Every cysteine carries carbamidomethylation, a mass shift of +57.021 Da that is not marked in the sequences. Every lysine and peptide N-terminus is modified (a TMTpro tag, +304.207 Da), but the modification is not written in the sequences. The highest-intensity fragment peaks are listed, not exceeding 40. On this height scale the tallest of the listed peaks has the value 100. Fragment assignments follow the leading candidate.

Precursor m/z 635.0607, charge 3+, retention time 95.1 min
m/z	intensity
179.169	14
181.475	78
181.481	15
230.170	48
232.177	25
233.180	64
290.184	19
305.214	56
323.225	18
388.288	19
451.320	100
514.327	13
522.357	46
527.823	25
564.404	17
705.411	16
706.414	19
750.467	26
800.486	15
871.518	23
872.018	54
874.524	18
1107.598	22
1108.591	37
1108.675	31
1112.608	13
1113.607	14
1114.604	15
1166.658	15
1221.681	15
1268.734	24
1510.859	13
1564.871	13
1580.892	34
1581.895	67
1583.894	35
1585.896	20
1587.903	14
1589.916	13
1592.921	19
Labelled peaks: 305.214 [tag ion]; 451.320 [y1]; 522.357 [y2]; 527.823 [b4++]; 750.467 [y4]; 1166.658 [y8]; 1268.734 [b6]
Rank 1: KTSEVDLAK (99%)
Elemental formula: C66[13C]21H150N14[15N]6O25
Mass error: -0.3 ppm
Intensity explained: 26%
Cleavages seen: 6 of 8
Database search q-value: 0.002
Neutral mass: 1902.160 Da
Residues whose order the peaks leave open: T2-E4

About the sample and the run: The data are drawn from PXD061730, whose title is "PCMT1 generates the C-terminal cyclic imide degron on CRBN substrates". Species in the dataset: Homo sapiens and Mus musculus. Recorded for this sample: run type: fraction series; material: hippocampus; tmt channels: wild type and Crbn knockout mice (4 each); fraction: 10. Protein cleavage by trypsin. Precursors were fragmented using HCD; instrument: Orbitrap Eclipse.